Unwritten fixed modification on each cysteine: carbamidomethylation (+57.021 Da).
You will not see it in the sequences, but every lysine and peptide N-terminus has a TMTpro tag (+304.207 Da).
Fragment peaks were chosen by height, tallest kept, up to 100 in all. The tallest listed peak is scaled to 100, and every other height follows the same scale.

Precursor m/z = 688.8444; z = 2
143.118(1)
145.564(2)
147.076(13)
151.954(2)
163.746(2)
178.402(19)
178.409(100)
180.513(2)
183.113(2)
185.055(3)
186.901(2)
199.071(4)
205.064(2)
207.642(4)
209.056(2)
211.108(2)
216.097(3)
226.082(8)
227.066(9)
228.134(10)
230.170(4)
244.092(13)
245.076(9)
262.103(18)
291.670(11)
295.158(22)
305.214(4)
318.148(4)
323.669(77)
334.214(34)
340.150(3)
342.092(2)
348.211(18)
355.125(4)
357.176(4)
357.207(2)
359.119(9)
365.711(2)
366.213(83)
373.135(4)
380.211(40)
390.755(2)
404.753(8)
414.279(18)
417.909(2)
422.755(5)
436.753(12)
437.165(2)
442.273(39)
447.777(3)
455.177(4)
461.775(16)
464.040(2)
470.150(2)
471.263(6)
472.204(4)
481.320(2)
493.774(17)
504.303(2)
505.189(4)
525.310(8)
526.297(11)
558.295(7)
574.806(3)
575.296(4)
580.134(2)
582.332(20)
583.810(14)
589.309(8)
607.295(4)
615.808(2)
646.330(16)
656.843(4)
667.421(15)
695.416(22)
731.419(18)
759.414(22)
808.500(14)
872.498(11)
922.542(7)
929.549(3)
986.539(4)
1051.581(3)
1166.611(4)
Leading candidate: HM(+15.99)GILNEDQ 99%
PTMs: oxidation on M2; Chemical formula: C51[13C]7H94N14[15N]2O20S; Precursor error: +1.2 ppm; Explained intensity: 41%; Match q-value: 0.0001; From protein: YEATS domain-containing protein 2 (YEATS2, Q9ULM3); Taxon: Homo sapiens
Fragment matches:
| m/z | ion |
|---|---|
| 147.076 | y1 |
| 262.103 | y2 |
| 505.189 | y4 |
| 442.273 | b1 |
| 589.309 | b2 |
| 646.330 | b3 |
| 759.414 | b4 |
| 380.211 | b4^2 |
| 872.498 | b5 |
| 436.753 | b5^2 |
| 986.539 | b6 |
| 493.774 | b6^2 |
| 558.295 | b7^2 |
| 615.808 | b8^2 |
| 244.092 | y2-H2O |
| 245.076 | y2-NH3 |
| 373.135 | y3-H2O |
| 525.310 | b2-CH4SO |
| 582.332 | b3-CH4SO |
| 695.416 | b4-CH4SO |
| 808.500 | b5-CH4SO |
| 922.542 | b6-CH4SO |
| 1051.581 | b7-CH4SO |
| 1166.611 | b8-CH4SO |
| 607.295 | b8-NH3^2 |
| 414.279 | a1 |
| 731.419 | a4 |
| 656.843 | prec-CH4SO^2 |
| 318.148 | int M(+15.99)GI |
| 357.176 | int LNE |
| 359.119 | int NED |
| 472.204 | int LNED |
| 305.214 | cleaved tag |

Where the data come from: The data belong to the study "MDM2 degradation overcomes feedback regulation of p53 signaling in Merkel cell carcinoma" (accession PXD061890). Derived from Homo sapiens. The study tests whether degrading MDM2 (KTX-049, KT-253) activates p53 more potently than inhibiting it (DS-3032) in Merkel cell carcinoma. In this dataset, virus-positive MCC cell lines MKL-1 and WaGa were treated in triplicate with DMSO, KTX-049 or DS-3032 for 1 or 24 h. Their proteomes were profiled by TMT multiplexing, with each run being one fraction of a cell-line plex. Enzyme: trypsin. The instrument in this experiment was Orbitrap Fusion Lumos; ions were fragmented by HCD.